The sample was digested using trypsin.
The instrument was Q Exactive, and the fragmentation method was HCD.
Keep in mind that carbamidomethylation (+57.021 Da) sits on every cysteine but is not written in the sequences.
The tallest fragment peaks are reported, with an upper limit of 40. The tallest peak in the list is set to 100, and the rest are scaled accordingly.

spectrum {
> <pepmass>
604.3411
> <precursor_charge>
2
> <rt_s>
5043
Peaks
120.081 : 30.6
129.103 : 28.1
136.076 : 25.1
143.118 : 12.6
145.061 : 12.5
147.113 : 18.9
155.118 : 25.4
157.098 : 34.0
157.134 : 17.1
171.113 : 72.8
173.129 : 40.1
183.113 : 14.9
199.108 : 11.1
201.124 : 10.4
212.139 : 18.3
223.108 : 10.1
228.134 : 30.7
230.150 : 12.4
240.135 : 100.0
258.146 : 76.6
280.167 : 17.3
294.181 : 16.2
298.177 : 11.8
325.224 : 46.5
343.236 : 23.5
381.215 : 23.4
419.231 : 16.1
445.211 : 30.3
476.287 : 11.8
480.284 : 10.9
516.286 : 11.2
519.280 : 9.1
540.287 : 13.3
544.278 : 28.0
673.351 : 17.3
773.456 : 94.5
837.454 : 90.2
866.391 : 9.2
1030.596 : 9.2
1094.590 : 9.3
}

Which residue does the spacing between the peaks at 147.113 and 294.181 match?
The gap comes to 147.068. The residue that fits is phenylalanine (F), residue mass 147.068.

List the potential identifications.
1. IGSIPTVM(ox)VFK [very strong]

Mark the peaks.
m/z 240.135: b3-H2O+
m/z 773.456: y7-CH4SO+
m/z 837.454: y7+
m/z 258.146: b3+
m/z 171.113: b2+
m/z 173.129: SI-CO internal
m/z 120.081: imm. F
m/z 445.211: PTVM(ox) internal
m/z 129.103: y1-H2O+
m/z 544.278: PTVM(ox)V internal
m/z 147.113: y1+
m/z 280.167: SIP-H2O internal
m/z 294.181: y2+
m/z 419.231: y7++
m/z 183.113: SI-H2O internal
m/z 540.287: y4+
m/z 143.118: a2+
m/z 145.061: GS internal
m/z 230.150: a3+
m/z 476.287: y4-CH4SO+
m/z 298.177: SIP internal
m/z 199.108: PT internal
m/z 201.124: SI internal
m/z 1094.590: y10+
m/z 1030.596: y10-CH4SO+